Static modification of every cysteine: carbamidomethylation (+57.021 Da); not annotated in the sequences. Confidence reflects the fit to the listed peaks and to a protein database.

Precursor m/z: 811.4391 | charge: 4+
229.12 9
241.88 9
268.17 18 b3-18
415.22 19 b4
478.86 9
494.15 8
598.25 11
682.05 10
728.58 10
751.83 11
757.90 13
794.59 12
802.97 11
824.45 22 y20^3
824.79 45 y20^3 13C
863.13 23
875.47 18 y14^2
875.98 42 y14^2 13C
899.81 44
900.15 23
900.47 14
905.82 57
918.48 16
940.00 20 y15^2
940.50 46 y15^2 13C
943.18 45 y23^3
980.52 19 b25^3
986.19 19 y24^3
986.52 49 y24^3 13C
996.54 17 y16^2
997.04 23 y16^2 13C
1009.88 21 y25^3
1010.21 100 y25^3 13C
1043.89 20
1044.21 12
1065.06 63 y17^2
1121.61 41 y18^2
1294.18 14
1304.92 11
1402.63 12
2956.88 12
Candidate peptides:
#1 LTAELQDTKLHLEGQQVRNHELEKKQR at M+1 | very likely
Theoretical neutral mass: 3240.7327 Da
Share of listed intensity explained: 63%
Source protein: Unconventional myosin-XVIIIa (MYO18A, Q92614)
Location: 1435-1461
Protein's organism: Homo sapiens
Measured neutral mass: 3241.727 Da (M+1 peak)

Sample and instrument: Source species: Homo sapiens. Recorded for this sample: clinical group: rheumatoid arthritis; material: CD14+ monocytes; method: LC-MS/MS Q Exactive. The peptides come from proteins digested with trypsin. How were the ions fragmented? By HCD.